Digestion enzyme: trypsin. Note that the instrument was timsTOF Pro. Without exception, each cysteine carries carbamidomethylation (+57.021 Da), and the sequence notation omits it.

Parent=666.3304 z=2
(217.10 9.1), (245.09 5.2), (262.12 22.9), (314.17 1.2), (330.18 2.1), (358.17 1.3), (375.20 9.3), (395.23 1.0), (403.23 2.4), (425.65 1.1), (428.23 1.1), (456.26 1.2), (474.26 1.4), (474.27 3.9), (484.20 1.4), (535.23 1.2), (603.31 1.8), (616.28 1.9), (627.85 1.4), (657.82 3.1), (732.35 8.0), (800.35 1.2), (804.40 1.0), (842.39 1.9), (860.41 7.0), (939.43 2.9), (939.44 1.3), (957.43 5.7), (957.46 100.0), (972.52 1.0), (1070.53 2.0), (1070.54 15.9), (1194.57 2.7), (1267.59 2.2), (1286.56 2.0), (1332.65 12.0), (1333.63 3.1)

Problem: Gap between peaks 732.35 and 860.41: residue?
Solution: With a residue mass of 128.06, glutamine (Q) matches the gap of 128.06.

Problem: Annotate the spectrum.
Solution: 245.09 b2-NH3, 262.12 b2, 358.17 b3-NH3, 375.20 b3, 403.23 y3, 456.26 y4-H2O, 474.27 y4, 484.20 int(PQEE), 603.31 y5, 657.82 p-NH3++, 732.35 y6, 842.39 y7-H2O, 860.41 y7, 939.44 y8-H2O, 957.46 y8, 1070.54 y9

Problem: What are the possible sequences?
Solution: FNIPQEEAVER - almost certain, 99%

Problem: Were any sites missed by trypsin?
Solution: No missed sites.